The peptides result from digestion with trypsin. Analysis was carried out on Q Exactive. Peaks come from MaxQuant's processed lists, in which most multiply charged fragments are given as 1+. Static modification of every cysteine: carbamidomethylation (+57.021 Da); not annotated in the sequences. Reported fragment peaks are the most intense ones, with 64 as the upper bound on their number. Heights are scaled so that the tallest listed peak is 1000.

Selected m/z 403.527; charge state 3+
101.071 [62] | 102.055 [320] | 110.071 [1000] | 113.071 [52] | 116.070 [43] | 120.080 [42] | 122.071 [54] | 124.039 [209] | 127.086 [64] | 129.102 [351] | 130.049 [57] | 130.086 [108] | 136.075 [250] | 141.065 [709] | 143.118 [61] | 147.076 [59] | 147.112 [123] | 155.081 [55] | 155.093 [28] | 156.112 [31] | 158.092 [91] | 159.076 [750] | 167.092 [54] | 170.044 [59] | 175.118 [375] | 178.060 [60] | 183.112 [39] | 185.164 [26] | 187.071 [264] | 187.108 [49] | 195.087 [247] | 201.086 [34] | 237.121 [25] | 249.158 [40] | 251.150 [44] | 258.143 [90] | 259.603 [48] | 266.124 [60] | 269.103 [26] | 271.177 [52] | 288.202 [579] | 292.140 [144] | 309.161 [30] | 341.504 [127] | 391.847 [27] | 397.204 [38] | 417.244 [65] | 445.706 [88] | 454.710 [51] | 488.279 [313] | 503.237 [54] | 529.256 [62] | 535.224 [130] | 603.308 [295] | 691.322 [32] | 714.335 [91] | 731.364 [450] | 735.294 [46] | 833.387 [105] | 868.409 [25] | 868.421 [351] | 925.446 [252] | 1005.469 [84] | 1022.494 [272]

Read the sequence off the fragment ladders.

Given a precursor m/z of 403.527 and a charge of 3+, the neutral mass equals 1207.559 Da.

With water plus a proton (19.018) as the starting point, the y ladder from the C-terminus reads:
y1 175.118: +156.100 = R
y2 288.202: +113.084 = L/I
y3 417.244: +129.042 = E
y4 488.279: +71.035 = A
y5 603.308: +115.029 = D
y6 731.364: +128.056 = Q
y7 868.421: +137.057 = H
y8 925.446: +57.025 = G
y9 1022.494: +97.048 = P
Step from the final y ion to the whole peptide (MH+): 186.07 = possibly W, or A + D, or E + G

Together the steps give [186.07]PGHQDAELR, with each open stretch written as its mass. Read L as L or I.

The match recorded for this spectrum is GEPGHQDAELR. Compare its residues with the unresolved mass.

186.07 = GE (calculated 186.064)
Calculated mass 1207.558 Da; observed 1207.559 Da.

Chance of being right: 0.99
Interpreted peaks: 175.12: y1, 288.20: y2, 417.24: y3, 488.28: y4, 603.31: y5, 731.36: y6, 868.42: y7, 925.45: y8, 1022.49: y9, 341.50: y9^3+, 187.07: b2, 158.09: y1-NH3, 271.18: y2-NH3, 714.34: y6-NH3, 454.71: y8-NH3^2+, 1005.47: y9-NH3, 503.24: y9-NH3^2+, 159.08: a2, 127.09: int PG-CO, 155.08: int PG, 167.09: int GH-CO, 195.09: int GH, 201.09: int AE, 266.12: int HQ, 292.14: int PGH, 535.22: int PGHQD, 101.07: immonium Q, 102.06: immonium E, 110.07: immonium H